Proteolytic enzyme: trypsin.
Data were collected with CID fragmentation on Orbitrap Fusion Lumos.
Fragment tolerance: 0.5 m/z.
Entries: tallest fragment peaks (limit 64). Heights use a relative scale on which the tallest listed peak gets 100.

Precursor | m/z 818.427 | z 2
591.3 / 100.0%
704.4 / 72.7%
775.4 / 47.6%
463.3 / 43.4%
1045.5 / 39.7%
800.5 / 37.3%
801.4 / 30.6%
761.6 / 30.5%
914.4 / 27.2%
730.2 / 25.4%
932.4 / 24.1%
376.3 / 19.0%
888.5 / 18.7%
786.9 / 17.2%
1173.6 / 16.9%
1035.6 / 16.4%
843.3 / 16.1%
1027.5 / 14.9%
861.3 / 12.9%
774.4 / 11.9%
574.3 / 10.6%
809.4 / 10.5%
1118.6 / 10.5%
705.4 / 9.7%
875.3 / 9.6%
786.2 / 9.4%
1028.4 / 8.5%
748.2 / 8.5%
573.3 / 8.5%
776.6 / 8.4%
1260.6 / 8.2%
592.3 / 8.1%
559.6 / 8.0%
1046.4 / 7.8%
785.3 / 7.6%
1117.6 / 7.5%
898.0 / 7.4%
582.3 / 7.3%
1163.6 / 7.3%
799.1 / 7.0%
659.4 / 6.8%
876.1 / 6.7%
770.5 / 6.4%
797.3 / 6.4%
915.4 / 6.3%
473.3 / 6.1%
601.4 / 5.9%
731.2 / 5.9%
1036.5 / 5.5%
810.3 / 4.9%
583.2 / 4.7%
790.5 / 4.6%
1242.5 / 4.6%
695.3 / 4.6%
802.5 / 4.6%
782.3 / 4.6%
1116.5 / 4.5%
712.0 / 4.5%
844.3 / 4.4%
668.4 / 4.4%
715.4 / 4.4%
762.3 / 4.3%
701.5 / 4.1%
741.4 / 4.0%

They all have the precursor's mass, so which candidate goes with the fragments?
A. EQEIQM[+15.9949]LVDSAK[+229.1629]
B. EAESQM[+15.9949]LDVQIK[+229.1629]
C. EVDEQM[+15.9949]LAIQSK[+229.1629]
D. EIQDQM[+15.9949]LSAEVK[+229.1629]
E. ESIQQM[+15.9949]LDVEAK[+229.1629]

Candidate C, EVDEQM[+15.9949]LAIQSK[+229.1629]. Count the b and y ions that match: 6 for A, 2 for B, 17 for C, 5 for D and 3 for E.

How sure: 99%
Peak assignments:
376.3  y1
463.3  y2
473.3  b4
574.3  y3-NH3
582.3  y8++
591.3  y3
592.3  y3 isotope
601.4  b5
704.4  y4
705.4  y4 isotope
730.2  b6-H2O
748.2  b6
775.4  y5
776.6  y5 isotope
809.4  p-H2O++
843.3  b7-H2O
861.3  b7
888.5  y6
914.4  b8-H2O
932.4  b8
1027.5  b9-H2O
1035.6  y7
1036.5  y7 isotope
1045.5  b9
1046.4  b9 isotope
1163.6  y8
1173.6  b10
1242.5  b11-H2O
1260.6  b11